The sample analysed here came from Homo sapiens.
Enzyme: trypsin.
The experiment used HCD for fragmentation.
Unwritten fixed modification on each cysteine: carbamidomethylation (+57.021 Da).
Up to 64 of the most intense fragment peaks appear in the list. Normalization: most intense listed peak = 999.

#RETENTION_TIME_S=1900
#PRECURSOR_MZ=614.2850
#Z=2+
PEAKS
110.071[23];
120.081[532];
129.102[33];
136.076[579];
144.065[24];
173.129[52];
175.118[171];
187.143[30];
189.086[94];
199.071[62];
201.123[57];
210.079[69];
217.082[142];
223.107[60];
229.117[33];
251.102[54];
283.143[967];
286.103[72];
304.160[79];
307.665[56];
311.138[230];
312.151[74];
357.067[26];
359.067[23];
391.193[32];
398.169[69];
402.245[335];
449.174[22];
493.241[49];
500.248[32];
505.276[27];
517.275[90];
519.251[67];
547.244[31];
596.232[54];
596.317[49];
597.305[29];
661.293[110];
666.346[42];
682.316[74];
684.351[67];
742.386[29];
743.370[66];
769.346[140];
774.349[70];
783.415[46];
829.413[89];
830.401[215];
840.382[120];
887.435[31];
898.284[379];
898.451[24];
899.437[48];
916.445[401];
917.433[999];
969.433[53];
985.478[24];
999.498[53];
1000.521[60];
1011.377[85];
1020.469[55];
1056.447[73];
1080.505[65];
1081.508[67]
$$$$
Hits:
  FYSSEPN(deam)NLR | secure
Mods: deamidation on N7
Precursor neutral mass: 1226.555 Da
Residues the ladder does not order: N8-L9
Annotation:
* 120.081 = immonium F
* 136.076 = immonium Y
* 175.118 = y_1
* 189.086 = internal-SE-28
* 199.071 = internal-SE-18
* 217.082 = internal-SE
* 223.107 = internal-YS-28
* 251.102 = internal-YS
* 283.143 = a_2
* 307.665 = y_5^2
* 311.138 = b_2
* 398.169 = b_3
* 402.245 = y_3
* 500.248 = y_4-17
* 517.275 = y_4
* 596.232 = b_5-18
* 597.305 = y_5-17
* 743.370 = y_6
* 830.401 = y_7
* 899.437 = y_8-18
* 917.433 = y_8
* 1080.505 = y_9
* 1081.508 = y_9 13C